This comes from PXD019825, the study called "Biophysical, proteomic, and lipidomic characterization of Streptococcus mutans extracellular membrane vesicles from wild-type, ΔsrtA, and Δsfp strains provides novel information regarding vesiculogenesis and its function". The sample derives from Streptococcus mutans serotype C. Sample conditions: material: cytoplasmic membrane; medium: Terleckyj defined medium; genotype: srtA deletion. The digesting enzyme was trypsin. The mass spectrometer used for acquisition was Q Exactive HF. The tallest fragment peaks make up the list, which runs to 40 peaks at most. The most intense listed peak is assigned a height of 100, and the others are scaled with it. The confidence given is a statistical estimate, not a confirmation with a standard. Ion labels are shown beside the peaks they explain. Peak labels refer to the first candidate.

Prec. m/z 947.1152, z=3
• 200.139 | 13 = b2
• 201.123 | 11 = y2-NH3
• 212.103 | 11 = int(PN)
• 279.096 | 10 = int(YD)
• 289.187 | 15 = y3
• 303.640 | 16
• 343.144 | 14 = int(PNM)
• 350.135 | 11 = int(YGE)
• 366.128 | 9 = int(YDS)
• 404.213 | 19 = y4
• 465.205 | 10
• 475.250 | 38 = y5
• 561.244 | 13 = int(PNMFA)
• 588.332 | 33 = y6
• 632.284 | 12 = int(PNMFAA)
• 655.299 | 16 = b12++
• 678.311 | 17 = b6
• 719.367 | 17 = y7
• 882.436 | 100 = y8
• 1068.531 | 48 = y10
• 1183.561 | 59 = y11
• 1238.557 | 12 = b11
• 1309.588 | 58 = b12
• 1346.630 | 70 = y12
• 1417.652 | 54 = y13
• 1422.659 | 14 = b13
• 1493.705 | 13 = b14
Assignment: AKYGEEPNMFAALAYDSVYMIADAAK
How sure: 99%
Modified residues: none
Monoisotopic mass: 2838.3245 Da
Backbone bonds with an ion: 14 of 25
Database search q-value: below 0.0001
Protein: ABC transporter substrate-binding protein (IGS65_000420, A0AAX1K2I9)
Residues: 309-334
Protein's organism: Streptococcus mutans
Neutral mass: 2838.324 Da
Residues whose order the peaks leave open: A1-K2, Y3-E6, P7-A11, S17-V18, A24-K26